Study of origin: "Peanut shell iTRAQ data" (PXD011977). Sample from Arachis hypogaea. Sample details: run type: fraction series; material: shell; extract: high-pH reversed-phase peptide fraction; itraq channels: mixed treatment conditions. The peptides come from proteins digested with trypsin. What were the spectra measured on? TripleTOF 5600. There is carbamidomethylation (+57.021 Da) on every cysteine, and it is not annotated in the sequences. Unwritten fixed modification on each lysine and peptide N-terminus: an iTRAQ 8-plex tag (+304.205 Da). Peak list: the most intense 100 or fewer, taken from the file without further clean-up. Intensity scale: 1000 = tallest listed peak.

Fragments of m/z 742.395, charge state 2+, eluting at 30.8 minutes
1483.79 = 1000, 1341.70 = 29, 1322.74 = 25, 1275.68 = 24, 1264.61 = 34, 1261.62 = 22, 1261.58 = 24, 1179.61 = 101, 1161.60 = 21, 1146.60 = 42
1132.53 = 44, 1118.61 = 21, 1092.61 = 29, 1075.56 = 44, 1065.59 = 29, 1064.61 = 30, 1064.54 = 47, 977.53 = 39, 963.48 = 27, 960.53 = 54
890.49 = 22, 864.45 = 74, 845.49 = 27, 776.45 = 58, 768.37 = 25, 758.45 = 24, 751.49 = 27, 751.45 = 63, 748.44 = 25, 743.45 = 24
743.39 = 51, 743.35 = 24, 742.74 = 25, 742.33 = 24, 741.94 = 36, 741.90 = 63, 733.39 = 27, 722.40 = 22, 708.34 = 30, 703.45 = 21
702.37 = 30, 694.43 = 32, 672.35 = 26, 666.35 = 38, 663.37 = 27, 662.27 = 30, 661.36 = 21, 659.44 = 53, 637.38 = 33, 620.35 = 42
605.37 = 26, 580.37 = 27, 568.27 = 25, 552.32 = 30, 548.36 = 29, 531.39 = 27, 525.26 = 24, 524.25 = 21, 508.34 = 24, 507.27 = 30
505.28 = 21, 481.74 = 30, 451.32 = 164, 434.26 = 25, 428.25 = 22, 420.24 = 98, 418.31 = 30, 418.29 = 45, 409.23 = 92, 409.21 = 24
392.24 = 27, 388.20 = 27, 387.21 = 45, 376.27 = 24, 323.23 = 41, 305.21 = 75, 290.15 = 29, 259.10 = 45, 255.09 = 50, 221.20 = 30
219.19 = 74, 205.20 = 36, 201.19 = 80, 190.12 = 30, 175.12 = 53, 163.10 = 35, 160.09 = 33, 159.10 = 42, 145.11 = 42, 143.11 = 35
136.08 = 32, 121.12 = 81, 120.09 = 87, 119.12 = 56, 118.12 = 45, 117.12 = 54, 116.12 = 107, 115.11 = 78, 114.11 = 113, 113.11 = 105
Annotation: 175.12 y1 +R, 409.21 y3 +SF, 524.25 y4 +N[Deamidated], 864.45 y8, 977.53 y9 +L, 420.24 b1 +D, 507.27 b2 +S, 620.35 b3 +L, 776.45 b5 +GV, 960.53 y9-NH3, 392.24 a1, 733.39 prec-H2O++, 1483.79 prec, 305.21 tag ion, 113.11 reporter ion, 114.11 reporter ion, 115.11 reporter ion, 116.12 reporter ion, 117.12 reporter ion, 118.12 reporter ion, 119.12 reporter ion
Leading candidate: DSLGVIAN[Deamidated]SFR
Match probability: 0.40
Not ruled out: none
Measured neutral mass: 1482.775 Da